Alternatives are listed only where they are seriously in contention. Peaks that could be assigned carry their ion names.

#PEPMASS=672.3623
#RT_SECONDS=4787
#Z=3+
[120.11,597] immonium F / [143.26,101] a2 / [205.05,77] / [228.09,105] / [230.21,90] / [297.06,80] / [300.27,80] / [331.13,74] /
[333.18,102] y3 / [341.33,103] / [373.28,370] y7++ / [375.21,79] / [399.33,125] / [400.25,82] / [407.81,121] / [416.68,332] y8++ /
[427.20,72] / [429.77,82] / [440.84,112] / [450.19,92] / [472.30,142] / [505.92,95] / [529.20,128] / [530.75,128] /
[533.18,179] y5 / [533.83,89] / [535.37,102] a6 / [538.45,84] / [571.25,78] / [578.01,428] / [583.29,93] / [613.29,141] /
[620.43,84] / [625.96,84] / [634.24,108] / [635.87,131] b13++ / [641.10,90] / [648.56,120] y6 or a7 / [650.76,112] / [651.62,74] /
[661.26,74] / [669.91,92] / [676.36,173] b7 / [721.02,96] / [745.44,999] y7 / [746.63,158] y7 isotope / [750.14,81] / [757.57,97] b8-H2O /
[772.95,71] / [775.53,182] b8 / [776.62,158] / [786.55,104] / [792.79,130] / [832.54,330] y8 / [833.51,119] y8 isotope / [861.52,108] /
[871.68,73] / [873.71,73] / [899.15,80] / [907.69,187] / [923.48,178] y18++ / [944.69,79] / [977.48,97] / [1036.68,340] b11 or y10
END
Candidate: LGAIHAIVFGGFSPDSLASR, very likely
PTMs: none; Molecular formula: C92H143N25O26; Calculated monoisotopic mass: 2014.0636 Da

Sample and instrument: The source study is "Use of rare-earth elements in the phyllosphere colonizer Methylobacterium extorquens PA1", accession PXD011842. The specimen is from Methylorubrum extorquens PA1. The sample: strain: PA1; material: bacterial cells. The digest was prepared with trypsin. Tandem mass spectra were obtained on Orbitrap Fusion by means of HCD fragmentation. Fragment masses are of low resolution, good to about 0.5 m/z.